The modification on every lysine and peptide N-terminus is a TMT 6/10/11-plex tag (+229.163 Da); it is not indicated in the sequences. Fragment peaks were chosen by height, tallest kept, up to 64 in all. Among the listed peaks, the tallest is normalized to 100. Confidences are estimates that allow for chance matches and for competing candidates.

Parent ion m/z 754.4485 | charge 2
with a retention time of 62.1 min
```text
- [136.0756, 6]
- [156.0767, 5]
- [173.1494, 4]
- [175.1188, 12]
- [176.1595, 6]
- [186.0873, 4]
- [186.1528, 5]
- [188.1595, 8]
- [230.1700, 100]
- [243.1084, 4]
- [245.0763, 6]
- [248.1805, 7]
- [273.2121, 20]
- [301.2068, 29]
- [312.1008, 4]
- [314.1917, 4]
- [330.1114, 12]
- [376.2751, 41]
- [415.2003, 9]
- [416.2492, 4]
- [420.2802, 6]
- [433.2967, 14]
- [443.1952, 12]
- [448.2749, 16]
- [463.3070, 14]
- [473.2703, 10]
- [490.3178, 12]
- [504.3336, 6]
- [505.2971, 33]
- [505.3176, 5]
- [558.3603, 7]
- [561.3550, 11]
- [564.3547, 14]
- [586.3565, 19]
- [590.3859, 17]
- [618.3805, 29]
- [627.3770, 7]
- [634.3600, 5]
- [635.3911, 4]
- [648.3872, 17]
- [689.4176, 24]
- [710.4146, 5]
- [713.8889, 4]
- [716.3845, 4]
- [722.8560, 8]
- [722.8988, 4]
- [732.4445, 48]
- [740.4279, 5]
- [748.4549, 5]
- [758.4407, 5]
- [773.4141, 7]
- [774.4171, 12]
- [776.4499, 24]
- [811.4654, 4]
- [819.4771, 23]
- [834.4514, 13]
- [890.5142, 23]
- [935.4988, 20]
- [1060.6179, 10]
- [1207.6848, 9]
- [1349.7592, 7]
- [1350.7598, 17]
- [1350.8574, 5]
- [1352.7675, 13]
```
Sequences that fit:
1. AFGIASPATSK	secure
Calculated monoisotopic mass: 1506.8812 Da; Matched intensity: 58%; Backbone bonds with an ion: 10 of 10; Protein match: Kinesin heavy chain 73, isoform E (Khc-73, A0A0B4KFR5); Position in protein: 1431-1441; Protein's organism: Drosophila melanogaster; Measured neutral mass: 1506.882 Da
What each peak is:
- y1, 376.2751
- y2, 463.3070
- y3, 564.3547
- y4, 635.3911
- y5, 732.4445
- y6, 819.4771
- y7, 890.5142
- y9, 1060.6179
- y10, 1207.6848
- b1, 301.2068
- b2, 448.2749
- b3, 505.2971
- b4, 618.3805
- b5, 689.4176
- b6, 776.4499
- b6-H2O, 758.4407
- a1, 273.2121
- a2, 420.2802
- a4, 590.3859
- a6, 748.4549
- intact tag, 230.1700

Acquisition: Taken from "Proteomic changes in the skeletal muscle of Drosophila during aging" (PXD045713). Origin (species): Drosophila melanogaster. Experimental condition: run type: fraction series; strain: w1118; material: thorax (skeletal muscle), male; mixed conditions: age 1 week and 8 weeks; fraction: 9. The protease here was trypsin. Precursors were fragmented using HCD; instrument: Orbitrap Fusion.